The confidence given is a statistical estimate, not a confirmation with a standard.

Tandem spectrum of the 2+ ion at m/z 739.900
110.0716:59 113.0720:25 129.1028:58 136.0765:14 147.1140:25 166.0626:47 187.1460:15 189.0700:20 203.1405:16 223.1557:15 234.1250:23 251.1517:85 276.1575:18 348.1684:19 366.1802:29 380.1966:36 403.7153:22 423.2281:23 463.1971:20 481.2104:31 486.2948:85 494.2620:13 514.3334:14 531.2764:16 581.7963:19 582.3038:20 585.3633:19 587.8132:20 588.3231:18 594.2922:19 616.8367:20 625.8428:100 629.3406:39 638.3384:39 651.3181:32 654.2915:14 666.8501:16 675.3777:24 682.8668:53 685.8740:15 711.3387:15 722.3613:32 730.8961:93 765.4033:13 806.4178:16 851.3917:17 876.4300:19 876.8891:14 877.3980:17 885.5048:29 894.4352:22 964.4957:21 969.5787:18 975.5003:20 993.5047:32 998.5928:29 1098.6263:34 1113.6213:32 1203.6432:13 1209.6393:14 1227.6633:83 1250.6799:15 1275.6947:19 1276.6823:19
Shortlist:
1) EVHDLGKDVPLEK | 99%
Modified residues: none
Elemental formula: C65H107N17O22
Precursor neutral mass: 1477.785 Da
Stretches of unproven order: K7-D8, P10-L11
Peaks accounted for:
* 625.8428 = y11^2
* 730.8961 = precursor-H2O^2
* 486.2948 = y4
* 110.0716 = Imm-H
* 129.1028 = y1-H2O
* 1113.6213 = y10
* 993.5047 = b9
* 651.3181 = b6
* 481.2104 = b4
* 885.5048 = y8
* 998.5928 = y9
* 366.1802 = b3
* 147.1140 = y1
* 675.3777 = y12^2
* 894.4352 = b8
* 975.5003 = b9-H2O
* 463.1971 = b4-H2O
* 616.8367 = y11-H2O^2
* 594.2922 = b5
* 585.3633 = y5
* 348.1684 = b3-H2O
* 876.4300 = b8-H2O
* 276.1575 = y2
* 666.8501 = b12^2
* 1250.6799 = y11
* 1203.6432 = b11

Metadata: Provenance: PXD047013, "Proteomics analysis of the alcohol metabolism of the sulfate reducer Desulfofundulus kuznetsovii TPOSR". The sample material stems from Desulfofundulus sp. TPOSR. Conditions of this sample: strain: TPOSR (DSM 110707); genome: GCF_011393055.1; material: cells; treatment: methanol (20 mM) as electron donor; time: mid-exponential phase. The proteins had been digested by trypsin. Which instrument and fragmentation? Orbitrap Exploris 480 and HCD.